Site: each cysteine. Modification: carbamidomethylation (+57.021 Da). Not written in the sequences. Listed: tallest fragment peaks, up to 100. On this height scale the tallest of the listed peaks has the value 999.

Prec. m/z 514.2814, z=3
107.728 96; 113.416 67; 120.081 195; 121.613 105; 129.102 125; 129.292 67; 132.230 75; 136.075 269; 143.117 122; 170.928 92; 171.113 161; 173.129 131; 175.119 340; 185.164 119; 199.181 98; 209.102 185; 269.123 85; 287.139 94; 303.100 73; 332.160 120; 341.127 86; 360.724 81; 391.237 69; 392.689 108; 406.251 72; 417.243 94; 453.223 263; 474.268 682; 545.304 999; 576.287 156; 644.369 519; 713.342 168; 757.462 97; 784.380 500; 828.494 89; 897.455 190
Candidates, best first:
1. AHPFPYAIVAGIER - 0.99
Mods: none
Molecular formula: C73H109N19O18
Calculated mass: 1539.8198 Da
Precursor error: +1.7 ppm
Share of listed intensity explained: 76%
Backbone bonds with an ion: 9 of 13
From protein: 60S ribosomal protein L27 (ASPBRDRAFT_31532, A0A1L9UG51)
Protein positions: 31-44
Residues whose order the peaks leave open: A1-H2, P3-F4, P5-Y6, I12-E13
Explained peaks: 120.081 [imm F], 136.075 [imm Y], 143.117 [int VA-CO], 171.113 [int VA], 175.119 [y1], 209.102 [b2], 287.139 [y2-NH3], 332.160 [int PYA], 392.689 [b7++], 417.243 [y3], 453.223 [b4], 474.268 [y4], 545.304 [y5], 644.369 [y6], 713.342 [b6], 757.462 [y7], 784.380 [b7], 828.494 [y8], 897.455 [b8]

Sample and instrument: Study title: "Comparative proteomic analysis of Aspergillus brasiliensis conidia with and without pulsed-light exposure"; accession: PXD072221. Material from Aspergillus brasiliensis CBS 101740 was analysed. Recorded for this sample: strain: CBS 101740; material: conidia; treatment: pulsed light; dose: 1.24 J/cm2. The sample was digested using trypsin. The data come from Q Exactive HF.